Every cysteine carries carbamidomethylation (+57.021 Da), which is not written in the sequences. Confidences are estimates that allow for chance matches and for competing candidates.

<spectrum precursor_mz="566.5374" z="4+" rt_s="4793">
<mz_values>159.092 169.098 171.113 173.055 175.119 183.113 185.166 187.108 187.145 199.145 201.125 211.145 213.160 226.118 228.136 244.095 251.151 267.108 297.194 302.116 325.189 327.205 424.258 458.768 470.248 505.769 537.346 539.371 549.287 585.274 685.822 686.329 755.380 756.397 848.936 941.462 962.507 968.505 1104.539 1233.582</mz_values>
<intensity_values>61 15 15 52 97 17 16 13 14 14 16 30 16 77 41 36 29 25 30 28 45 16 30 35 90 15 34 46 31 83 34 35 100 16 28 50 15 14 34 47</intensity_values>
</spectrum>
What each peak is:
mz,ion
175.12,y1
470.25,y4
585.27,y5
755.38,y7
941.46,y8
1104.54,y9
1233.58,y10
685.82,y11²⁺
505.77,y18⁴⁺
173.06,b2
244.10,b3
169.10,internal AP
171.11,internal AV
185.17,internal VL-CO
199.15,internal VV
213.16,internal VL
226.12,internal APG
228.14,internal GAV
251.15,internal IH
267.11,internal HE
325.19,internal PGAV
327.21,internal GAVV
424.26,internal PGAVV
159.09,Imm-W
686.33,y11²⁺ iso1
Candidate sequences:
1. GDAPGAVVLIHEYWGLN(deam)GHTR (confident, 99%)
Elemental formula: C102H151N29O30; Calculated monoisotopic mass: 2262.1182 Da; Bond coverage: 10 of 20; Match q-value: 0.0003; Protein's organism: Myxococcus xanthus; Measured neutral mass: 2262.120 Da; Order taken from the database: G1-D2, P4-I10, G15-L16, G18-T20

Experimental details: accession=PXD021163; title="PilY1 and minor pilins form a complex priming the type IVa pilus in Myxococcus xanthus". Source organism: Myxococcus xanthus DK 1622. Sample details: strain: DK1622 derivative. The digesting enzyme was trypsin. Data were collected on Q Exactive.